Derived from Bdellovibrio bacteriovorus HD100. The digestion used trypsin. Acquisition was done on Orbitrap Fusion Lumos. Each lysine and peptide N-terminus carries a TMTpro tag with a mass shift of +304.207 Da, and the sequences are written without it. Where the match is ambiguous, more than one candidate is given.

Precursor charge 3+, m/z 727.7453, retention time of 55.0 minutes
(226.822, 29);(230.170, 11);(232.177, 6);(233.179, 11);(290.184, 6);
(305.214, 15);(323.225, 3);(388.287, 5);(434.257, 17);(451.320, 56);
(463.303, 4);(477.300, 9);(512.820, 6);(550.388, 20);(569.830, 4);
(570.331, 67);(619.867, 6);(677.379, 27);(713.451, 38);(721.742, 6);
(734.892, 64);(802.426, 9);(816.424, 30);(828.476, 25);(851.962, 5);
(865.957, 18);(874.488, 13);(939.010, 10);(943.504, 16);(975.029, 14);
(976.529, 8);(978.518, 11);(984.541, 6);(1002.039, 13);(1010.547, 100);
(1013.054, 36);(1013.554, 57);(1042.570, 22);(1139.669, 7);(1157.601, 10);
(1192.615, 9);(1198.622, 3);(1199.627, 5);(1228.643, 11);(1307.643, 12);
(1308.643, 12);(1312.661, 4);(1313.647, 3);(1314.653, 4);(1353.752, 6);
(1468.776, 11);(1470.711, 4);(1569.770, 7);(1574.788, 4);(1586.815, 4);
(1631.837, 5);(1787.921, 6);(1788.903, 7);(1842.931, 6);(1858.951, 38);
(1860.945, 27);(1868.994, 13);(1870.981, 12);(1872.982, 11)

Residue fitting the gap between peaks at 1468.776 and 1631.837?
The match is tyrosine (Y): gap 163.061, residue mass 163.063.

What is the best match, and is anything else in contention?
ESKADVDDYVK (99%)

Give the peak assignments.
451.320: y1
550.388: y2
713.451: y3
828.476: y4
943.504: y5
1042.570: y6
1157.601: y7
1228.643: y8
874.488: y10²⁺
434.257: b1
477.300: b3²⁺
512.820: b4²⁺
570.331: b5²⁺
619.867: b6²⁺
1353.752: b7
677.379: b7²⁺
1468.776: b8
734.892: b8²⁺
1631.837: b9
816.424: b9²⁺
865.957: b10²⁺
721.742: prec-H2O³⁺
305.214: whole tag

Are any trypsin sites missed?
After K3; 1 in total.

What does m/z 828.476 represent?
That peak, m/z 828.476, is y4: the last 4 residues (DYVK), charge 1+.

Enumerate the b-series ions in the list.
b1, b3, b4, b5, b6, b7, b8, b9 and b10.